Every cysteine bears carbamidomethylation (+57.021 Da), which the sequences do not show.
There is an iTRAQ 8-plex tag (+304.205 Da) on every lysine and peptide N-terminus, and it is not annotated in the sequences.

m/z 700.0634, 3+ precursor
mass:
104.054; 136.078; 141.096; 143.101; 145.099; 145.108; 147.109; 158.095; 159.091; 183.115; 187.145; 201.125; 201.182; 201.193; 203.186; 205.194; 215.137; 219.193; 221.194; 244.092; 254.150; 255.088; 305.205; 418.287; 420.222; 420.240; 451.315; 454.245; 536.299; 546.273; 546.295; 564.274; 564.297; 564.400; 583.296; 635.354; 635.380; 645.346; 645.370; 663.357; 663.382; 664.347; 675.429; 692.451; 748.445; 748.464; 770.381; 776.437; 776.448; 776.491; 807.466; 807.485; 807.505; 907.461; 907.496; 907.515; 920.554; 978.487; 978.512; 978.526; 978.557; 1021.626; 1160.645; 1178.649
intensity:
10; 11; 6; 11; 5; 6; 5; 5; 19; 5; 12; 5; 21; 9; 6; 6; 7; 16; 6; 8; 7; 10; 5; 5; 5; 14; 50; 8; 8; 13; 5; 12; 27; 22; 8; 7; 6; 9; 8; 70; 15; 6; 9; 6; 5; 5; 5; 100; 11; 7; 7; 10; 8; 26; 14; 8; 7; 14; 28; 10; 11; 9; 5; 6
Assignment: DGSVLMAVTLDQLK, probability 99%
PTMs: only the fixed ones | Formula: C78[13C]14H160N22[15N]2O28S | Theoretical neutral mass: 2097.1965 Da | Mass error: -13.4 ppm | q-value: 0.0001 | Observed mass: 2097.168 Da | Residues whose order the peaks leave open: G2-S3
Fragment ions: {"104.054": "imm(M)", "420.240": "b1+", "451.315": "y1+", "536.299": "a3+", "546.273": "b3-H2O+", "564.297": "b3+", "564.400": "y2+", "645.346": "b4-H2O+", "663.357": "b4+", "675.429": "y3-NH3+", "692.451": "y3+", "776.448": "b5+", "807.485": "y4+", "907.496": "b6+", "920.554": "y5+", "978.526": "b7+", "1021.626": "y6+", "1160.645": "b9-H2O+", "1178.649": "b9+"}

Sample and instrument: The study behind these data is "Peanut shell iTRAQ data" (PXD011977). The sample was sourced from Arachis hypogaea. Proteins were subjected to digestion with trypsin. Which instrument? TripleTOF 5600.